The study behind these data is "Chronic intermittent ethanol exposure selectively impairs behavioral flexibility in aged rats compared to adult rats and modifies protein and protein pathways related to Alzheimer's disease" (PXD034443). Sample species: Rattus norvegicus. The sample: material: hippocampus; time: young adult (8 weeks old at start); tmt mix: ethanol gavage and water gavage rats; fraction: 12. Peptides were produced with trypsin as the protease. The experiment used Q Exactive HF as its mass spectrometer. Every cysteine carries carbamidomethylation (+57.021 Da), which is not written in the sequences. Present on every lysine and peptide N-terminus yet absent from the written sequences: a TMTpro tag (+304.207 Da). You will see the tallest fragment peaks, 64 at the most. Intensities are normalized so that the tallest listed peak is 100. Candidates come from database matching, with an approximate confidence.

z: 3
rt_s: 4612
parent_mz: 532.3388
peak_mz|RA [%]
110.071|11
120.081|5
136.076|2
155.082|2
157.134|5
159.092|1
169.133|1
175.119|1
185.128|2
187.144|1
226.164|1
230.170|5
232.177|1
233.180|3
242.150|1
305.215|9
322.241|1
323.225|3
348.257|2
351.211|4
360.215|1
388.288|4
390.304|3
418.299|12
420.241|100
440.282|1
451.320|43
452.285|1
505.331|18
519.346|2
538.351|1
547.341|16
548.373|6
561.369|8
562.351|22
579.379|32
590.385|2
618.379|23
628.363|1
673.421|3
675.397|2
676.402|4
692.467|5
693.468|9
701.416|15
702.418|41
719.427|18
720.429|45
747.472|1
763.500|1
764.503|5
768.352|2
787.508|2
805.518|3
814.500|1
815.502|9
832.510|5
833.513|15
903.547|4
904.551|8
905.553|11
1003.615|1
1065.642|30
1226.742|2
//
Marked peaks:
* 226.164 = y1^2
* 305.215 = whole tag
* 390.304 = a1
* 418.299 = b1
* 451.320 = y1
* 519.346 = a2
* 547.341 = b2
* 561.369 = y2-H2O
* 562.351 = y2-NH3
* 579.379 = y2
* 590.385 = a3
* 618.379 = b3
* 692.467 = y3
* 701.416 = b4-H2O
* 719.427 = b4
* 763.500 = y4
* 814.500 = b5-H2O
* 832.510 = b5
* 903.547 = b6
Peptide call: LEATLALQK
P(correct): 0.99
PTMs: only the fixed ones | Precursor mass error: -0.3 ppm | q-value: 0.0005 | Residues whose order the peaks leave open: none